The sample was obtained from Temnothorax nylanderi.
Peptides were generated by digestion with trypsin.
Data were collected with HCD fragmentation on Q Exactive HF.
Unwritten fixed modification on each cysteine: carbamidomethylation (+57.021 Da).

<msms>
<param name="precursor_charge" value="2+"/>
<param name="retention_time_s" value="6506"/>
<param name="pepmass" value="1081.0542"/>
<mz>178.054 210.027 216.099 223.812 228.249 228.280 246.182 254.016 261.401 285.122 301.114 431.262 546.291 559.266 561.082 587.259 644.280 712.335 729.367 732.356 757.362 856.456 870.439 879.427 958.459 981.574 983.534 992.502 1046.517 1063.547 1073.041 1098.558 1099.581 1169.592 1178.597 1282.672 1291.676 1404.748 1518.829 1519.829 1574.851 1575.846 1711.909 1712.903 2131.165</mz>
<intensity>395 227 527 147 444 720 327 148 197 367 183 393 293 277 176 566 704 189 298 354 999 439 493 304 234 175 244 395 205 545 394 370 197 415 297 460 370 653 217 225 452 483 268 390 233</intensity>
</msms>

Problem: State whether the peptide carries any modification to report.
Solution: Modifications to report: none.

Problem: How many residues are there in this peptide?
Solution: 20 residues in total.

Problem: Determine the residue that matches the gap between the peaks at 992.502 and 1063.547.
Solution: The gap equals 71.045 and corresponds to alanine (A), which has a residue mass of 71.037.

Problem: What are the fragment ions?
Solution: {"y2 +VK": 246.182, "y4 +NA": 431.262, "y5 +D": 546.291, "y7 +GE": 732.356, "y8 +F": 879.427, "y9 +L": 992.502, "y10 +A": 1063.547, "y12 +LD": 1291.676, "y13 +L": 1404.748, "y15 +GI": 1574.851, "y16 +H": 1711.909, "y16 2+": 856.456, "b2 +NT": 216.099, "b5 +SFH": 587.259, "b6 +G": 644.280, "b7 +I": 757.362, "b8 +L": 870.439, "b9 +L": 983.534, "b10 +D": 1098.558, "b11 +A": 1169.592, "b12 +L": 1282.672, "b18 2+": 958.459, "y10-NH3": 1046.517, "b3-H2O": 285.122, "a5": 559.266, "a7": 729.367, "DNA internal": 301.114, "y15 isotope": 1575.846, "y16 isotope": 1712.903}

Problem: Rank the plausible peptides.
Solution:
#1 NTSFHGILLDALFGEDNAVK, probability 99%

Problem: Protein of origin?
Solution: Fatty acid synthase (LOC112456262, A0A6J1PYK4, Temnothorax curvispinosus), residues 1706 to 1725; it is shared, with other genes numbering 1.

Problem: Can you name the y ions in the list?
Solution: y2, y4, y5, y7, y8, y9, y10, y12, y13, y15 and y16.

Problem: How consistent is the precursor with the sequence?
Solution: The deviation from the calculated m/z of 1081.0498 is +4.0 ppm.

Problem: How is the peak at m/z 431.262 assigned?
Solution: Ion y4 is the peak at m/z 431.262: the last 4 residues (NAVK), charge 1+.